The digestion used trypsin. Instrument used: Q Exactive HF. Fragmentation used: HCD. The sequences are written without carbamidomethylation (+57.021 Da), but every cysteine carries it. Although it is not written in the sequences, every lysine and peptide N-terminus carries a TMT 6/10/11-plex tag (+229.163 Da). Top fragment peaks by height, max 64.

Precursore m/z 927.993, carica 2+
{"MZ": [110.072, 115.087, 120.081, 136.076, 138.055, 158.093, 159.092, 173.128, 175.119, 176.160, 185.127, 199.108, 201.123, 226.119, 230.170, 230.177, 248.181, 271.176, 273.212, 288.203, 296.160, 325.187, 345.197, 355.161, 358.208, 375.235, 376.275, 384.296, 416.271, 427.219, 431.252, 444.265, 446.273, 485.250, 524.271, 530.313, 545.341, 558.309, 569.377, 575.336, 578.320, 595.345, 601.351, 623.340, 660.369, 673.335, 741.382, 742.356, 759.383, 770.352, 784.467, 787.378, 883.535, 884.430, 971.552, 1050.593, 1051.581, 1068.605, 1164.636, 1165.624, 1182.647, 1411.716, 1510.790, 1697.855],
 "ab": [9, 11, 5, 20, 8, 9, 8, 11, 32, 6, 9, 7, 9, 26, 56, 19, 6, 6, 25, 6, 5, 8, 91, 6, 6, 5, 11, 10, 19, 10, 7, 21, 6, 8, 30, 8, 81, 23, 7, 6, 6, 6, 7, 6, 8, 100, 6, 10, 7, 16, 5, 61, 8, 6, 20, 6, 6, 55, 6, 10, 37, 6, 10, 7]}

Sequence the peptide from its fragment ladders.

Precursor record: m/z 927.993 | charge 2+ | neutral mass 1853.971 Da.

The y-ion series, read from the C-terminus, with a start of 19.018 (water plus a proton):
y1 175.119: +156.101 = R
y2 288.203: +113.084 = L/I
y3 375.235: +87.032 = S
y4 446.273: +71.038 = A
y5 545.341: +99.068 = V
y6 660.369: +115.028 = D
y? 971.552: +311.183 = a gap of unknown composition
y? 1068.605: +97.053 = P
y? 1182.647: +114.042 = N
y? 1411.716: +229.069 = possibly D + N
y? 1510.790: +99.074 = V
Remainder from the last y ion to MH+: 344.19 = D with the terminal +229.16

b-ion ladder, read starting at the N-terminus, from a single proton (1.007):
b1 345.197: +344.190 = D with the terminal +229.16
b2 444.265: +99.068 = V
b3 558.309: +114.044 = N
b4 673.335: +115.026 = D
b5 787.378: +114.043 = N
b6 884.430: +97.052 = P

Result: DVNDNP(311.183 Da)DVASLR, incomplete where a mass is shown. Each L may be isoleucine.

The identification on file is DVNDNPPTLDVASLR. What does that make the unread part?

PTL accounts for the 311.183 gap (calc. 311.185).
Total: 1853.969 Da calculated, 1853.971 Da from the precursor.

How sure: 0.99
Marked peaks:
673.335 → b4
345.197 → b1
545.341 → y5
787.378 → b5
230.170 → whole tag
1068.605 → y10
1182.647 → y11
175.119 → y1
524.271 → internal-PPTLD
558.309 → b3
444.265 → b2
971.552 → y9
416.271 → a2
770.352 → b5-NH3
173.128 → internal-SL-CO
427.219 → internal-PTLD
1510.790 → y14
1165.624 → y11-NH3
158.093 → y1-NH3
201.123 → internal-SL
660.369 → y6
530.313 → a3
199.108 → internal-PT
759.383 → a5
271.176 → y2-NH3
1051.581 → y10-NH3
446.273 → y4
1050.593 → y10-H2O
623.340 → internal-PPTLDV
1411.716 → y13
288.203 → y2
884.430 → b6
358.208 → y3-NH3
1164.636 → y11-H2O
296.160 → internal-PPT
375.235 → y3